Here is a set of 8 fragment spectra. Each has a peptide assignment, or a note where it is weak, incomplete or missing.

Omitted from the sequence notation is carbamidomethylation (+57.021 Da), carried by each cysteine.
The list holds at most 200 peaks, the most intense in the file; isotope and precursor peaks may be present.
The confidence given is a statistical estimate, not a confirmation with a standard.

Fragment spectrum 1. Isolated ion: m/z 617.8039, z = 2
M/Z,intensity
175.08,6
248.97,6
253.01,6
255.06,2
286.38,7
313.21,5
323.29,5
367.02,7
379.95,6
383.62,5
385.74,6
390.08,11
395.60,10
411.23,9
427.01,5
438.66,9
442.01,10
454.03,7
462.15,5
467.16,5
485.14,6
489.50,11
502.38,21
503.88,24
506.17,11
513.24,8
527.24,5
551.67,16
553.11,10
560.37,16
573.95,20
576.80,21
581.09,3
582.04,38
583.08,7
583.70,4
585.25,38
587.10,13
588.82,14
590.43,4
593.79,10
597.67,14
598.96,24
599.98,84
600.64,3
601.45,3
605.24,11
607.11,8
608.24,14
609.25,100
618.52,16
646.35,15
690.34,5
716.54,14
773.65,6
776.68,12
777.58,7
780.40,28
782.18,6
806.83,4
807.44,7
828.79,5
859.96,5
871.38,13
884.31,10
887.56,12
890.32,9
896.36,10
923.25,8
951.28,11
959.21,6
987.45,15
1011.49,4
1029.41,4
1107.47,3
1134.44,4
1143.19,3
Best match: no reliable match

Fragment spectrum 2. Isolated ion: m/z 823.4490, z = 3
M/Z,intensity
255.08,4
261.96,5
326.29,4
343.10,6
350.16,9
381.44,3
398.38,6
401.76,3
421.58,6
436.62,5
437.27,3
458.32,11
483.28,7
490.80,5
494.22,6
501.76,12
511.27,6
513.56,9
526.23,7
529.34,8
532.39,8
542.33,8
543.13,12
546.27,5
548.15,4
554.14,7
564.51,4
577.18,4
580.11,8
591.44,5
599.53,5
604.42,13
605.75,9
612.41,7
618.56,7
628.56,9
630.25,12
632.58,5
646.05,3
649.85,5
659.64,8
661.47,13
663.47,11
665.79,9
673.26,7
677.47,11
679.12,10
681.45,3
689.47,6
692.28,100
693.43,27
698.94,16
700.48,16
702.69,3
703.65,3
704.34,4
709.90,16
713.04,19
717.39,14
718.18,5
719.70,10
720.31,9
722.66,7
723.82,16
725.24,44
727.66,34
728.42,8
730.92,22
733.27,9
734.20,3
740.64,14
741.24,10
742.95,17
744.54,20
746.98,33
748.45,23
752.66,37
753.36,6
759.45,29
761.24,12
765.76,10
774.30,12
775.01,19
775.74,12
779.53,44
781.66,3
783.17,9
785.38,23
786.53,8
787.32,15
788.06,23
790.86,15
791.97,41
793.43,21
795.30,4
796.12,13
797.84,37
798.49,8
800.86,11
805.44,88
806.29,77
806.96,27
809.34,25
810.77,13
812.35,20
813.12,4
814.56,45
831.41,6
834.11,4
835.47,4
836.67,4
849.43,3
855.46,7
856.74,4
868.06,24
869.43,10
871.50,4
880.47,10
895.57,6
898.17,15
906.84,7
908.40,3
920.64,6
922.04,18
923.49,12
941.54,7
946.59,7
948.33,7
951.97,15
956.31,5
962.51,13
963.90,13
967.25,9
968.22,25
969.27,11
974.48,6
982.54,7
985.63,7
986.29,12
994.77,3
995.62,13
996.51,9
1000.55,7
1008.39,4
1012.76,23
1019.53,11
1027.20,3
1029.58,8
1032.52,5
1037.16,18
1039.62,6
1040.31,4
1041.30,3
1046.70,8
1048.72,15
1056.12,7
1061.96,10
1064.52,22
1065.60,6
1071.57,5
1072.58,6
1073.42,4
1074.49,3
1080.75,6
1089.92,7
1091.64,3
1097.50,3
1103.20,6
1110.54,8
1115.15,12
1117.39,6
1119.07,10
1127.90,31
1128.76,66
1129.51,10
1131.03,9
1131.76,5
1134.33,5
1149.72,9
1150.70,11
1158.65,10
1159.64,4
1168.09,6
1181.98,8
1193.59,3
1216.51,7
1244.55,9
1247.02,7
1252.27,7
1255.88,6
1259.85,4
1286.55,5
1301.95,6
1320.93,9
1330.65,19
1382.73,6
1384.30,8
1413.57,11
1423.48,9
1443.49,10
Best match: unidentified

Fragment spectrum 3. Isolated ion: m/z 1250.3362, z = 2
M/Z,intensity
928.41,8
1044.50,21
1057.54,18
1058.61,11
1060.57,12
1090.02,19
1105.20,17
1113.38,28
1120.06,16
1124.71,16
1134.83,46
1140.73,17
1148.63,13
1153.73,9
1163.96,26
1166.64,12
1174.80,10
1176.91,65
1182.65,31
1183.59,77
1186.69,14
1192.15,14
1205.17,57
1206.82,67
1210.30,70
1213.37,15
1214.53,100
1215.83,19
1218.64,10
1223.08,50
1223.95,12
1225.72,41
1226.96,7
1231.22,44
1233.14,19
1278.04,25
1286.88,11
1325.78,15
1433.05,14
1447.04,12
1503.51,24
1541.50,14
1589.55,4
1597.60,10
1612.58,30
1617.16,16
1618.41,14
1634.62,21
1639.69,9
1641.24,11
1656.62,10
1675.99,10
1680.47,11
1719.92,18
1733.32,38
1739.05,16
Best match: no peptide assigned

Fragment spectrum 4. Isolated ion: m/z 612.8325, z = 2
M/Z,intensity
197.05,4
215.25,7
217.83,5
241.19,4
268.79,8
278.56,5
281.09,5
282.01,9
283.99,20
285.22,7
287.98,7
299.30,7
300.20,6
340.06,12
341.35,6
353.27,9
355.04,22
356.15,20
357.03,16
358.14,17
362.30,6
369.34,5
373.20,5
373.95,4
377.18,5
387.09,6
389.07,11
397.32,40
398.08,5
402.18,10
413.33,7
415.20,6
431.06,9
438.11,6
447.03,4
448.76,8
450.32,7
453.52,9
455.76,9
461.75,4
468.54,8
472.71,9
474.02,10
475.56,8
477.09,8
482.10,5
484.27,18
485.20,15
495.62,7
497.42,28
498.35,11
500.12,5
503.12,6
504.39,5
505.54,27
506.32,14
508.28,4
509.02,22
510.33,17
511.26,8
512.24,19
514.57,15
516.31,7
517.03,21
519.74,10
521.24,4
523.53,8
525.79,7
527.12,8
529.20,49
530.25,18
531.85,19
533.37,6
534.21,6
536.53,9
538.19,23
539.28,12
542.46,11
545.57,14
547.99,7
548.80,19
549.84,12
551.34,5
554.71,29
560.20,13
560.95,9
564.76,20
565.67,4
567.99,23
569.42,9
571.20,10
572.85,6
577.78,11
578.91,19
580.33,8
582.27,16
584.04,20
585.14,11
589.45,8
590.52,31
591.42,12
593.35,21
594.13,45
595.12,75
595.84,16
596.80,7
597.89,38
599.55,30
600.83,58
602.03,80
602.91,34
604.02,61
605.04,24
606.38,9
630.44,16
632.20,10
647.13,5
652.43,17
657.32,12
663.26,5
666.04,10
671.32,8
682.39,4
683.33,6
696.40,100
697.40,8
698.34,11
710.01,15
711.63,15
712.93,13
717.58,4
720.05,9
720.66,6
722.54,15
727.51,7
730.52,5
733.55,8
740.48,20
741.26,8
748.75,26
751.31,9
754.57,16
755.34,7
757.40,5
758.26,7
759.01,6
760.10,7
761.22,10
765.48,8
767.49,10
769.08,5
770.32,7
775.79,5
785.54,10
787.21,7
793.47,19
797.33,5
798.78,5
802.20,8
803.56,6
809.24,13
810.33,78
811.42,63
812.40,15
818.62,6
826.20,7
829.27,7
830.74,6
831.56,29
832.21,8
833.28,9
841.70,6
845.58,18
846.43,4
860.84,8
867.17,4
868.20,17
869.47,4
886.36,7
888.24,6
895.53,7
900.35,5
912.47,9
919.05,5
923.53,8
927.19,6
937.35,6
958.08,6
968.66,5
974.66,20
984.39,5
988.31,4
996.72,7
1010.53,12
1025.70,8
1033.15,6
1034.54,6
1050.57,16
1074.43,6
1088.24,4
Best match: DVSINPDPVIR
How sure: high
Peak assignments: [(696.40, "y6"), (810.33, "y7"), (604.02, "prec-H2O(2+)"), (529.20, "b5"), (397.32, "b4-H2O"), (512.24, "b5-NH3"), (530.25, "b5 13C"), (484.27, "y4"), (1050.57, "b10"), (1010.53, "y9"), (923.53, "y8"), (697.40, "y6 13C"), (415.20, "b4"), (937.35, "b9"), (197.05, "b2-H2O")]

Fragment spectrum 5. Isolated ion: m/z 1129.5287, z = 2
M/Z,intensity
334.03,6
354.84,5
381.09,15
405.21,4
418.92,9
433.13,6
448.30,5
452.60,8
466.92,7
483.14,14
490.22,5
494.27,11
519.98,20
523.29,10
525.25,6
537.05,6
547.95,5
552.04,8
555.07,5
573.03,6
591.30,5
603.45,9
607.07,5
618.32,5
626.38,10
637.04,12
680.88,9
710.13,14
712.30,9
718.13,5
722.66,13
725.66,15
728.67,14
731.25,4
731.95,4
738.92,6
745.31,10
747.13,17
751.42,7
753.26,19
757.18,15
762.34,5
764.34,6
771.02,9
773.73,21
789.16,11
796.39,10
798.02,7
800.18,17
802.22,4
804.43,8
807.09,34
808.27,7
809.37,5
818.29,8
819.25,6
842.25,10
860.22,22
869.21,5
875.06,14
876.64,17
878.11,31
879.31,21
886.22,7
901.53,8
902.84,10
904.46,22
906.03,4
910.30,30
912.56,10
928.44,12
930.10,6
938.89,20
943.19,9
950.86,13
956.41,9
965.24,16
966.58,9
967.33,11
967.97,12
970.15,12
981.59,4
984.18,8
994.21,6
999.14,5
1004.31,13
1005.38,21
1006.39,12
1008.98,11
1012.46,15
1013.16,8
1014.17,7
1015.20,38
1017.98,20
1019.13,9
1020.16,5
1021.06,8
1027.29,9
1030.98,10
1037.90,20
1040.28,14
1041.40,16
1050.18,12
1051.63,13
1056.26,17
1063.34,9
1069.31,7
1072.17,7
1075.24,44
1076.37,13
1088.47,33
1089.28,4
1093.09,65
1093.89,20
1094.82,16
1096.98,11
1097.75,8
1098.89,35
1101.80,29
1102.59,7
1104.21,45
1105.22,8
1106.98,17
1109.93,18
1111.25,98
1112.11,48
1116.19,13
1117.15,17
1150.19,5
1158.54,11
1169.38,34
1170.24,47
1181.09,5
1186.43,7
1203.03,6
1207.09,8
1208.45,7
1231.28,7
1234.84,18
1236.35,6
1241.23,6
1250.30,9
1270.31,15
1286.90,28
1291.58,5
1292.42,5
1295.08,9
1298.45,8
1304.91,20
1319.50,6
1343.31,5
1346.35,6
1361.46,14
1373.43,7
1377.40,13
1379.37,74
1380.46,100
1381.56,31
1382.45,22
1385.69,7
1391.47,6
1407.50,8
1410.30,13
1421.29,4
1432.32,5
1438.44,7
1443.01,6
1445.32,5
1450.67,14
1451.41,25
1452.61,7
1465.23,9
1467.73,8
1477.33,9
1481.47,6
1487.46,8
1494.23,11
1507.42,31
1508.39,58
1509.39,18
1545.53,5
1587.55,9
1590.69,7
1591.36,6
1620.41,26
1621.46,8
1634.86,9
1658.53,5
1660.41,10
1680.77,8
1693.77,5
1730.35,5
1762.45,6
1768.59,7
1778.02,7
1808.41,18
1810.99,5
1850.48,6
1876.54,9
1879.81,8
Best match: unidentified

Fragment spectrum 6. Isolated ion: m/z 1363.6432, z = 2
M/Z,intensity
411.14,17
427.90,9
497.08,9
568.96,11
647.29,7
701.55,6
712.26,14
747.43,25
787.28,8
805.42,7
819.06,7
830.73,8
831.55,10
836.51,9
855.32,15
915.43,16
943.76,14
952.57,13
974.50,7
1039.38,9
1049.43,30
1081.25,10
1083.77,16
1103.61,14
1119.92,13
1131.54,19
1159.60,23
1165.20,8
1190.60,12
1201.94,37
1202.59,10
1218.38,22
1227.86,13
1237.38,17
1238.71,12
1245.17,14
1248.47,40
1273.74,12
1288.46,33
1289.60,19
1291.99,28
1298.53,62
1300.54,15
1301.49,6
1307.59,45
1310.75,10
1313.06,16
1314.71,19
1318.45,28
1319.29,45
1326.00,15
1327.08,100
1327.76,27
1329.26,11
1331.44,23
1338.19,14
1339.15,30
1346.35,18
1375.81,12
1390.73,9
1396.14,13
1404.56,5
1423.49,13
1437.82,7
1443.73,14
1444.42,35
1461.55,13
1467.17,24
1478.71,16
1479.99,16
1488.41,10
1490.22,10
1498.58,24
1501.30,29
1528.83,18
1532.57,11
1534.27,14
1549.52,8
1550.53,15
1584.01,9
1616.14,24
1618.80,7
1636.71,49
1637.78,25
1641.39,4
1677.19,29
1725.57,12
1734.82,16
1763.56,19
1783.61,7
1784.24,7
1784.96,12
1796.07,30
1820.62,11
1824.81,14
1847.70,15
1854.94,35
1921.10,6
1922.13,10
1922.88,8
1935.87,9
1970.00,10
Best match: WAEVLSADAFSAFEEVGLDNEEAVK
How sure: high
Peak assignments: [(1636.71, "y15"), (1248.47, "b12"), (1854.94, "y17"), (1637.78, "y15 13C"), (1331.44, "y12"), (1159.60, "b11-H2O"), (915.43, "a9"), (1478.71, "y13"), (1734.82, "b16-H2O"), (1461.55, "y13-NH3"), (1532.57, "y14-NH3"), (1970.00, "y18"), (1202.59, "y11"), (1549.52, "y14"), (1922.88, "b18"), (787.28, "y7-NH3"), (1783.61, "y16"), (974.50, "y9"), (1618.80, "y15-H2O"), (819.06, "y15(2+)")]

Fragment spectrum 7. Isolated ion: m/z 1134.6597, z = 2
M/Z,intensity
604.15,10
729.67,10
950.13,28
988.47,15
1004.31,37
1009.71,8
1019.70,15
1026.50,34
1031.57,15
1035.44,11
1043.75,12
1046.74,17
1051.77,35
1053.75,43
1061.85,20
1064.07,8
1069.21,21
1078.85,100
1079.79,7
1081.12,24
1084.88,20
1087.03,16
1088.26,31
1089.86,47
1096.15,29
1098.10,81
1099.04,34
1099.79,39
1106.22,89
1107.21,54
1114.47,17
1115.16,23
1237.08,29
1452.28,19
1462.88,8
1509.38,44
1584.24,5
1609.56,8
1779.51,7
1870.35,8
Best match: no reliable match

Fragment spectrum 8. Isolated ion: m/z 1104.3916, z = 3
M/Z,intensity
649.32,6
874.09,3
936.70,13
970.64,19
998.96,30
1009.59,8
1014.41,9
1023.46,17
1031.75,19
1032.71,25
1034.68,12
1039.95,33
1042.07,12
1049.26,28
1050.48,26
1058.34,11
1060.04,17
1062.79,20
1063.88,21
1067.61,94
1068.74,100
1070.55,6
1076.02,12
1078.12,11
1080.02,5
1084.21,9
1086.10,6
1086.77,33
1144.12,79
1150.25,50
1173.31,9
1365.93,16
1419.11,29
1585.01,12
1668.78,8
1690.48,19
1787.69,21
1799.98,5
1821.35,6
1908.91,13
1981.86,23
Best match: no reliable match

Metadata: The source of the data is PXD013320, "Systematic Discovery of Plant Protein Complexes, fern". This one is from Ceratopteris richardii. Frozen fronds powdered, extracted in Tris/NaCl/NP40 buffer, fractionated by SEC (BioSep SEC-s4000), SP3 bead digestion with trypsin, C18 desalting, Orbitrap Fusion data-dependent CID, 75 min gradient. Proteolysis: trypsin. Acquired on Orbitrap Fusion. Fragments were measured at unit resolution, so match them within 0.5 m/z.